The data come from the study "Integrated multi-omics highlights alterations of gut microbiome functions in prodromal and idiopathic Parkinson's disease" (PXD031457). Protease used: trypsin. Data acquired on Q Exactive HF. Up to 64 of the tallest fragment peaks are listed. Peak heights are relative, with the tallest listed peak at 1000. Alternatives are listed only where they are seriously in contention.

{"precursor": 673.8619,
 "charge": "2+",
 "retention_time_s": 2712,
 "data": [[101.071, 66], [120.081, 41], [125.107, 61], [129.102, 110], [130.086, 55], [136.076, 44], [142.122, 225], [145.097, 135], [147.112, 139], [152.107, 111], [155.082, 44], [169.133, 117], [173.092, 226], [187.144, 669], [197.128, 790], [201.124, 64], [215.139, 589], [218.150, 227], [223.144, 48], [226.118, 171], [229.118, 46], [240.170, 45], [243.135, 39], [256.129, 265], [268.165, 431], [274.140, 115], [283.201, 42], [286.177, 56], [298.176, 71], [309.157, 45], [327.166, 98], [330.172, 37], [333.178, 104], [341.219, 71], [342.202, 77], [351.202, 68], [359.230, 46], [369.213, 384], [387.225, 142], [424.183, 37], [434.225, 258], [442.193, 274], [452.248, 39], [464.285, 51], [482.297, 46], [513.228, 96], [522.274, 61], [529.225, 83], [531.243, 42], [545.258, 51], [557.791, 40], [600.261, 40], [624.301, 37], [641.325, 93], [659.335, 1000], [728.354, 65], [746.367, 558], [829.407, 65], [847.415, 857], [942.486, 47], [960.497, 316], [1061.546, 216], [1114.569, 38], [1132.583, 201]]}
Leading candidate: LTATLTSPQTDAK
Conf.: 0.99
Runners-up: none found
Calculated monoisotopic mass: 1345.7089 Da
Explained intensity: 87%
Observed mass: 1345.709 Da
Stretches of unproven order: L1-T2, P8-Q9
Labelled peaks: 101.071 [Imm-Q], 129.102 [y1-H2O], 130.086 [y1-NH3], 145.097 [internal-TA-CO], 147.112 [y1], 155.082 [internal-TA-H2O], 173.092 [internal-TA], 187.144 [a2], 197.128 [b2-H2O], 201.124 [y2-NH3], 215.139 [b2], 218.150 [y2], 226.118 [internal-PQ], 256.129 [internal-TAT-H2O], 268.165 [b3-H2O], 274.140 [internal-TAT], 286.177 [b3], 309.157 [internal-PQT-H2O], 327.166 [internal-PQT], 330.172 [y6++], 333.178 [y3], 359.230 [a4], 369.213 [b4-H2O], 387.225 [b4], 434.225 [y4], 442.193 [internal-PQTD], 482.297 [b5-H2O], 513.228 [internal-PQTDA], 522.274 [y10-H2O++], 545.258 [y5-NH3], 557.791 [y11-H2O++], 641.325 [y6-H2O], 659.335 [y6], 728.354 [y7-H2O], 746.367 [y7], 829.407 [y8-H2O], 847.415 [y8], 942.486 [y9-H2O], 960.497 [y9], 1061.546 [y10], 1114.569 [y11-H2O], 1132.583 [y11]